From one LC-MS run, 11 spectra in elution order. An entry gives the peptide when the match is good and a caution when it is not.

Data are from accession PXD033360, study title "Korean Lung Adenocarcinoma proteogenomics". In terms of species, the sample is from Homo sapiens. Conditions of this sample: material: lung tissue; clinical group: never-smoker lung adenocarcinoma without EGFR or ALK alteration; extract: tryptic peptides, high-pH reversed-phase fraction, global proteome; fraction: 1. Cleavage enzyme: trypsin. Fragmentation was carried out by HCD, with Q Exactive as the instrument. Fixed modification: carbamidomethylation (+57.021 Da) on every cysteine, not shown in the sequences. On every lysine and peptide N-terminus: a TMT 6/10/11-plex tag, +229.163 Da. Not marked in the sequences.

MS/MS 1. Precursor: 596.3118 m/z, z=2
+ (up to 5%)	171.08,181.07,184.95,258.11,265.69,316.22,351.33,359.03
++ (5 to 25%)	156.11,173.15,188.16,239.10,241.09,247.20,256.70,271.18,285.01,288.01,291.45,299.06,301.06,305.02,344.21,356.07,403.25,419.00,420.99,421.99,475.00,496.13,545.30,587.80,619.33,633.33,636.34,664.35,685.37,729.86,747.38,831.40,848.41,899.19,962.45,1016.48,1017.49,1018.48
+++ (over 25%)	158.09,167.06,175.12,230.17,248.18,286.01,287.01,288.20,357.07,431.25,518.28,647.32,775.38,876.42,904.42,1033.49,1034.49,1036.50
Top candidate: NSSEQELR (prob. 99%)
Assigned peaks:
  158.09 y1-NH3+
  175.12 y1+
  230.17 cleaved tag
  258.11 internal EQ
  271.18 y2-NH3+
  288.20 y2+
  316.22 a1+
  344.21 b1+
  403.25 a2+
  431.25 b2+
  518.28 b3+
  545.30 y4+
  587.80 prec-NH3++
  619.33 a4+
  647.32 b4+
  747.38 a5+
  775.38 b5+
  848.41 y7+
  876.42 a6+
  904.42 b6+

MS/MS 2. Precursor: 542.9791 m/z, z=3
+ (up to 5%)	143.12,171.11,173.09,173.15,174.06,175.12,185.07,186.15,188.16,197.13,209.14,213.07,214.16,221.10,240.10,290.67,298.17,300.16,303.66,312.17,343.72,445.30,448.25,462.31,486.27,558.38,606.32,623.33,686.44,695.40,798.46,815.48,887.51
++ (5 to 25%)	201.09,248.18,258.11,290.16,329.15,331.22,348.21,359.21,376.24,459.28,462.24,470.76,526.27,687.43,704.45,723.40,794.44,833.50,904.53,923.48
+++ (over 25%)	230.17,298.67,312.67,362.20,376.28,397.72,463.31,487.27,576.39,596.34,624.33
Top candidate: EQHVAEQISK (prob. 99%)
Assigned peaks:
  143.12 internal VA-CO
  171.11 internal VA
  173.09 internal AE-CO
  201.09 internal AE
  230.17 cleaved tag
  240.10 internal EQ-H2O
  258.11 internal EQ
  300.16 internal VAE
  303.66 b3-H2O++
  312.67 b3++
  329.15 internal AEQ
  331.22 a1+
  343.72 y4-H2O++
  359.21 b1+
  362.20 b4++
  376.28 y1+
  397.72 b5++
  445.30 y2-H2O+
  459.28 a2+
  462.24 b6++
  463.31 y2+
  487.27 b2+
  526.27 b7++
  558.38 y3-H2O+
  576.39 y3+
  596.34 a3+
  606.32 b3-H2O+
  624.33 b3+
  686.44 y4-H2O+
  687.43 y4-NH3+
  695.40 a4+
  704.45 y4+
  723.40 b4+
  794.44 b5+
  815.48 y5-H2O+
  833.50 y5+
  887.51 y6-NH3+
  904.53 y6+
  923.48 b6+

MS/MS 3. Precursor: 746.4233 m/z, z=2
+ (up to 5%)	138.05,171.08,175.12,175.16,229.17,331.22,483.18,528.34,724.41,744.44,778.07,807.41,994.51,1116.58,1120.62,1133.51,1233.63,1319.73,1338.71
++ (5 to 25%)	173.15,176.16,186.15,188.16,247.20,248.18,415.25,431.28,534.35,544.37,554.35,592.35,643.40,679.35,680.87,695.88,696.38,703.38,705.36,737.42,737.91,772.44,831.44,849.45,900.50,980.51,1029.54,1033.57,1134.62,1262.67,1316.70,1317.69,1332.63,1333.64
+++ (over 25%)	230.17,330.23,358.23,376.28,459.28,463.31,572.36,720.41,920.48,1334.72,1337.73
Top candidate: QTIAEQESK (prob. 99%)
Assigned peaks:
  230.17 cleaved tag
  330.23 a1+
  358.23 b1+
  376.28 y1+
  431.28 a2+
  459.28 b2+
  463.31 y2+
  544.37 a3+
  554.35 b3-H2O+
  572.36 b3+
  592.35 y3+
  643.40 b4+
  703.38 y4-NH3+
  720.41 y4+
  737.42 prec-H2O++
  737.91 prec-NH3++
  744.44 a5+
  772.44 b5+
  831.44 y5-H2O+
  849.45 y5+
  900.50 b6+
  920.48 y6+
  1029.54 b7+
  1033.57 y7+
  1116.58 b8+
  1134.62 y8+

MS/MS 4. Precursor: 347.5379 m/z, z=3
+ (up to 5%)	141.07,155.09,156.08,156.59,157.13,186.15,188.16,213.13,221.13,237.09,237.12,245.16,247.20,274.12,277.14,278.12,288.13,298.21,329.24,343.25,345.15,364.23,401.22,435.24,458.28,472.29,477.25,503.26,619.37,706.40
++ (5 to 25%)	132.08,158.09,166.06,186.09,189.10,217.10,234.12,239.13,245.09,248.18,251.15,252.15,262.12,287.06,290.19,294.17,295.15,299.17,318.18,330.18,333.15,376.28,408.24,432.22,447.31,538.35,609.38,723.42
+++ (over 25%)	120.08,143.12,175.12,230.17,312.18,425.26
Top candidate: DASIIHR (prob. 70%) or another sequence or form (prob. 30%)
Assigned peaks:
  156.59 y2++
  158.09 y1-NH3+
  175.12 y1+
  213.13 y3++
  230.17 cleaved tag
  294.17 y2-H2O+
  295.15 y2-NH3+
  312.18 y2+
  364.23 internal IIH
  408.24 y3-NH3+
  425.26 y3+
  503.26 b3+
  538.35 y4+

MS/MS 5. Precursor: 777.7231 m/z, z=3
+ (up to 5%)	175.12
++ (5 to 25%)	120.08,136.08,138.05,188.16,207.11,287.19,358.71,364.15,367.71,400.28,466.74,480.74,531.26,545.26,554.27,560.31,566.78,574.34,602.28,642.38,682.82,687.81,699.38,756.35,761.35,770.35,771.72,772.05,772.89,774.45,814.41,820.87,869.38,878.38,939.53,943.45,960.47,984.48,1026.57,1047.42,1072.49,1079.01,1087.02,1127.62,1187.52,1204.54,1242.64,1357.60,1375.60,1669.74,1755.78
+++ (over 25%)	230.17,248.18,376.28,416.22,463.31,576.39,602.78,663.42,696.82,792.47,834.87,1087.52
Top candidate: GLCRDEEDTSFESLSK (prob. 99%)
Assigned peaks:
  120.08 F immonium
  230.17 cleaved tag
  287.19 b1+
  358.71 b4++
  364.15 internal SFE
  376.28 y1+
  400.28 b2+
  416.22 b5++
  463.31 y2+
  480.74 b6++
  545.26 b7++
  560.31 b3+
  576.39 y3+
  602.78 b8++
  663.42 y4+
  687.81 b10-H2O++
  696.82 b10++
  699.38 b4-NH3+
  761.35 b11-H2O++
  770.35 b11++
  771.72 prec-H2O+++
  772.05 prec-NH3+++
  774.45 y5-H2O+
  792.47 y5+
  814.41 b5-NH3+
  834.87 b12++
  869.38 b13-H2O++
  878.38 b13++
  939.53 y6+
  943.45 b6-NH3+
  960.47 b6+
  1026.57 y7+
  1072.49 b7-NH3+
  1127.62 y8+
  1187.52 b8-NH3+
  1204.54 b8+
  1242.64 y9+
  1375.60 b10-NH3+
  1755.78 b13+

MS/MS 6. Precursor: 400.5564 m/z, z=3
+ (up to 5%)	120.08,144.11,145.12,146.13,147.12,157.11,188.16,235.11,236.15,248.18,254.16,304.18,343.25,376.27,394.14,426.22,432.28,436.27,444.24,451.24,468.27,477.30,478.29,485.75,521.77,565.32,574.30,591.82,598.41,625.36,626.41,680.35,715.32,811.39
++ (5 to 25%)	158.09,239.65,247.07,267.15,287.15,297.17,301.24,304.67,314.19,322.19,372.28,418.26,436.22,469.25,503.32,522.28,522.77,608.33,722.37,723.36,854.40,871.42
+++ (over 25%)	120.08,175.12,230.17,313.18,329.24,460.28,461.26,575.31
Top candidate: VMDFFRR (prob. 99%)
Assigned peaks:
  120.08 F immonium
  157.11 y1-H2O+
  158.09 y1-NH3+
  175.12 y1+
  230.17 cleaved tag
  239.65 y3++
  247.07 internal MD
  301.24 a1+
  304.18 internal FR
  304.67 y4-NH3++
  313.18 y4++
  314.19 y2-NH3+
  329.24 b1+
  394.14 internal MDF
  432.28 a2+
  436.22 y6++
  451.24 internal FFR
  460.28 b2+
  461.26 y3-NH3+
  478.29 y3+
  575.31 b3+
  608.33 y4-NH3+
  625.36 y4+
  722.37 b4+
  723.36 y5-NH3+
  854.40 y6-NH3+
  871.42 y6+

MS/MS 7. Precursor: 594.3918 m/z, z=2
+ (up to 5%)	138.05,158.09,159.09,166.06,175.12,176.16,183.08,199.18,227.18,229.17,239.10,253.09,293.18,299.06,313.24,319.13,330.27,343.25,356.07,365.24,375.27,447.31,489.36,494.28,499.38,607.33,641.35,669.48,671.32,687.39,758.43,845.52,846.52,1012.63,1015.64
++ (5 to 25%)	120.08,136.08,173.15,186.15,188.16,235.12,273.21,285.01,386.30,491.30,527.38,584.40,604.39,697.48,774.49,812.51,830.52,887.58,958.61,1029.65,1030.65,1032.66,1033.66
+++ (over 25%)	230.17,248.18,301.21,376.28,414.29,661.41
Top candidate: ALLGLDK (prob. 99%)
Assigned peaks:
  199.18 internal LL-CO
  227.18 internal LL
  230.17 cleaved tag
  273.21 a1+
  301.21 b1+
  376.28 y1+
  386.30 a2+
  414.29 b2+
  491.30 y2+
  499.38 a3+
  527.38 b3+
  584.40 b4+
  604.39 y3+
  661.41 y4+
  669.48 a5+
  697.48 b5+
  774.49 y5+
  812.51 b6+
  887.58 y6+

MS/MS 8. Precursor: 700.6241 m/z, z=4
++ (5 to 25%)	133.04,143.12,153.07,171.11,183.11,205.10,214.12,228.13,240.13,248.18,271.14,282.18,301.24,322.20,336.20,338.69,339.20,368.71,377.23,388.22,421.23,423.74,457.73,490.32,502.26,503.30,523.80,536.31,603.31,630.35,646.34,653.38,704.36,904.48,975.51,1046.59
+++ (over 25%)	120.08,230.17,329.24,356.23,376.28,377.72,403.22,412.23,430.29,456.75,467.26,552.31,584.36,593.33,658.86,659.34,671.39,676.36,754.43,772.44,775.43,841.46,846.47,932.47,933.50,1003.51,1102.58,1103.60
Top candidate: VTPGSTCAVFGLGGVGLSAVM[Oxidation]GCK (prob. 90%)
Assigned peaks:
  120.08 F immonium
  133.04 C(cam) immonium
  214.12 internal GGV
  228.13 internal GLG
  230.17 cleaved tag
  271.14 internal GGVG
  301.24 a1+
  329.24 b1+
  376.28 y1+
  430.29 b2+
  536.31 y2+
  584.36 b4+
  593.33 y3+
  653.38 b5-H2O+
  671.39 b5+
  676.36 y4-CH4SO+
  754.43 b6-H2O+
  772.44 b6+
  775.43 y5-CH4SO+
  846.47 y6-CH4SO+
  904.48 a7+
  932.47 b7+
  933.50 y7-CH4SO+
  975.51 a8+
  1003.51 b8+
  1046.59 y8-CH4SO+
  1102.58 b9+
  1103.60 y9-CH4SO+

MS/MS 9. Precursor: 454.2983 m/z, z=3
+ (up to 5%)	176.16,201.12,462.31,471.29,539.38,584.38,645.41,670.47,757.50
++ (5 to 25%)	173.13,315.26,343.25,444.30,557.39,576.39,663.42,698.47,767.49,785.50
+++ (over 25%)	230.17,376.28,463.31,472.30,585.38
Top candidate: LEILSISK (prob. 90%) or LELLSLSK (prob. 10%)
The I/L forms fit the peaks equally well.
Assigned peaks (top candidate):
  173.13 internal LS-CO
  201.12 internal LS
  230.17 cleaved tag
  315.26 a1+
  343.25 b1+
  376.28 y1+
  444.30 a2+
  463.31 y2+
  472.30 b2+
  557.39 a3+
  576.39 y3+
  585.38 b3+
  645.41 y4-H2O+
  663.42 y4+
  670.47 a4+
  698.47 b4+
  757.50 a5+
  767.49 b5-H2O+
  785.50 b5+

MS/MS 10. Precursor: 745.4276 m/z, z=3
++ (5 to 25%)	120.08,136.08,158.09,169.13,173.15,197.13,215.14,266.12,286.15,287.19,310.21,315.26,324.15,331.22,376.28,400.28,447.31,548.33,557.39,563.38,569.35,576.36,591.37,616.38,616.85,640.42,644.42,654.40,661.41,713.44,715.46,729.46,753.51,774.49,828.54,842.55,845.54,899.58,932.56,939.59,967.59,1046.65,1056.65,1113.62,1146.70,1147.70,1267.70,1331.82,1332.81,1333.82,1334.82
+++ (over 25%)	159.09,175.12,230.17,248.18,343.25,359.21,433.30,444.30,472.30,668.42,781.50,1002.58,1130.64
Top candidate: ELPVLWHQCLLTLVQR (prob. 99%)
Assigned peaks:
  158.09 y1-NH3+
  159.09 W immonium
  169.13 internal PV-CO
  175.12 y1+
  197.13 internal PV
  215.14 internal LT
  230.17 cleaved tag
  266.12 internal HQ
  286.15 y2-NH3+
  310.21 internal LPV
  324.15 internal WH
  331.22 a1+
  359.21 b1+
  444.30 a2+
  472.30 b2+
  569.35 b3+
  616.38 y5+
  616.85 b8++
  640.42 a4+
  668.42 b4+
  729.46 y6+
  753.51 a5+
  781.50 b5+
  842.55 y7+
  939.59 a6+
  967.59 b6+
  1002.58 y8+
  1113.62 y9-NH3+
  1130.64 y9+
  1267.70 y10+

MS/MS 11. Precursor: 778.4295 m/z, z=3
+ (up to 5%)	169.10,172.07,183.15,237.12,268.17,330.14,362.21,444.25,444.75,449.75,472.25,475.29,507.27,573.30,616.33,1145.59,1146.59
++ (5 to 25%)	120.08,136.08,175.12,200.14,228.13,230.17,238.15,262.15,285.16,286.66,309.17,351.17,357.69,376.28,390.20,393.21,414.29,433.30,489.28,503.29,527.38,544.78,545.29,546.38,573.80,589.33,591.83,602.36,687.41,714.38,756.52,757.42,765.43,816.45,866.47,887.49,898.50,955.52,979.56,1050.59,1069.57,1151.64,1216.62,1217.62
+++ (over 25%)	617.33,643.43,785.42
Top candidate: CLNPALGNLTALTYLNLSR (prob. 99%)
Assigned peaks:
  136.08 Y immonium
  169.10 internal PA
  172.07 internal GN
  175.12 y1+
  200.14 internal LN-CO
  228.13 internal LN
  230.17 cleaved tag
  262.15 y2+
  285.16 internal LGN
  362.21 a1+
  390.20 b1+
  472.25 y4-NH3+
  475.29 a2+
  489.28 y4+
  503.29 b2+
  589.33 a3+
  602.36 y5+
  617.33 b3+
  714.38 b4+
  757.42 a5+
  765.43 y6+
  785.42 b5+
  866.47 y7+
  898.50 b6+
  955.52 b7+
  979.56 y8+
  1050.59 y9+
  1069.57 b8+
  1151.64 y10+